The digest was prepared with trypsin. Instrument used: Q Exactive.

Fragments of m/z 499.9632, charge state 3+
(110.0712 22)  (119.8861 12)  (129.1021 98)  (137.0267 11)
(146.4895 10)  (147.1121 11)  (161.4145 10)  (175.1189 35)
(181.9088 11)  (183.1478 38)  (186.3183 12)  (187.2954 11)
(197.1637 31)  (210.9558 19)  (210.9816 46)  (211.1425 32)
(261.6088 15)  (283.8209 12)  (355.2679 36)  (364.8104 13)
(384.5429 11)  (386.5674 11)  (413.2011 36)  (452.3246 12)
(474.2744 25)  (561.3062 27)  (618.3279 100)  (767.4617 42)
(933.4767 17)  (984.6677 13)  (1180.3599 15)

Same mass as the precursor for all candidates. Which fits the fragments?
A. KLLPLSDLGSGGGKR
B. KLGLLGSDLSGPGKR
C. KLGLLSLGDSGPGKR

The peptide is KLLPLSDLGSGGGKR (A).

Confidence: very high
Matched peaks: 618.3279 y7, 767.4617 b7, 413.2011 PLSD internal, 355.2679 b3, 175.1189 y1, 561.3062 y6, 474.2744 y5, 933.4767 y10, 452.3246 b4